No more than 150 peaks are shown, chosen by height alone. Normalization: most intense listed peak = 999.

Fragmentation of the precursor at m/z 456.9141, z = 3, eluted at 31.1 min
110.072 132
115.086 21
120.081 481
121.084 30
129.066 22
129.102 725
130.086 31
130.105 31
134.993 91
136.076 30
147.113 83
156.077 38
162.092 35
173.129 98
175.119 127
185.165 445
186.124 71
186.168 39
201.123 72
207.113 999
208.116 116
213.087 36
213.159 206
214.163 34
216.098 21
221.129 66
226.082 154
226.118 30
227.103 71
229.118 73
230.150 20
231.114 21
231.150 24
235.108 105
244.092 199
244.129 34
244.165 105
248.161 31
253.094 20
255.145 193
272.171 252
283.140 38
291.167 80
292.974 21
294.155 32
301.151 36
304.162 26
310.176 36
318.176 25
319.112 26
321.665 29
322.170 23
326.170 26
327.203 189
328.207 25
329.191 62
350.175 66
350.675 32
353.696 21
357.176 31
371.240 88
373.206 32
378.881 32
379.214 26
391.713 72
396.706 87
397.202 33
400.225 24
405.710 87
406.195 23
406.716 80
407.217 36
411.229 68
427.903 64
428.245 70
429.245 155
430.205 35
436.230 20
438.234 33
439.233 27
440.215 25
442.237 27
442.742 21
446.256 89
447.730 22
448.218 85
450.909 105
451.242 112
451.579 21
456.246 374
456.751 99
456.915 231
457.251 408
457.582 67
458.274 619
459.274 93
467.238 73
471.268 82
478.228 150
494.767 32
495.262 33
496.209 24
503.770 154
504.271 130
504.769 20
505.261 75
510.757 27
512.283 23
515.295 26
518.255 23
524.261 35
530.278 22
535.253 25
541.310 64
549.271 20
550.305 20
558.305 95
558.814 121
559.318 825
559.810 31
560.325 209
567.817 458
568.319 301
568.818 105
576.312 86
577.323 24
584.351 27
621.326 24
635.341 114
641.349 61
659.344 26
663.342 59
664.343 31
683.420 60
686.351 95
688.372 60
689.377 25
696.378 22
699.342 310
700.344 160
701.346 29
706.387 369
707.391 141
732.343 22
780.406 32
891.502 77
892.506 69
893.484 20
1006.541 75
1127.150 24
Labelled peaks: 175.119 y1, 272.171 y2, 371.240 y3, 186.124 y3 2+, 559.318 y5, 706.387 y6, 353.696 y6 2+, 891.502 y8, 446.256 y8 2+, 1006.541 y9, 503.770 y9 2+, 567.817 y10 2+, 378.881 y10 3+, 641.349 y11 2+, 427.903 y11 3+, 235.108 b2, 478.228 b4, 535.253 b5, 663.342 b6, 405.710 b7 2+, 255.145 y2-NH3, 221.129 y4-NH3 2+, 541.310 y5-H2O, 688.372 y6-H2O, 494.767 y9-H2O 2+, 495.262 y9-NH3 2+, 558.814 y10-H2O 2+, 396.706 b7-H2O 2+, 397.202 b7-NH3 2+, 207.113 a2, 450.909 precursor-H2O 3+, 451.242 precursor-NH3 3+, 456.915 precursor 3+, 244.129 internal KD, 301.151 internal KDG, 429.245 internal KDGK, 448.218 internal FKDG, 120.081 Imm-F, 121.084 Imm-F isotope, 208.116 a2 isotope, 379.214 y10 3+ isotope, 451.579 precursor-NH3 3+ isotope, 504.271 y9 2+ isotope, 504.769 y9 2+ 2nd isotope, 560.325 y5 isotope, 568.319 y10 2+ isotope, 568.818 y10 2+ 2nd isotope, 664.343 b6 isotope, 689.377 y6-H2O isotope, 707.391 y6 isotope, 892.506 y8 isotope
Peptide: SFKDGKFTSVPR
Assignment confidence: near certain, 99%
Other contenders: n/a
Modified residues: none; Monoisotopic mass: 1367.7197 Da; Intensity explained: 49%; Backbone bonds with an ion: 10 of 11; Taxon: Homo sapiens

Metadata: The sample was obtained from Homo sapiens. Digestion of the proteins employed trypsin. Fragmentation mode: HCD.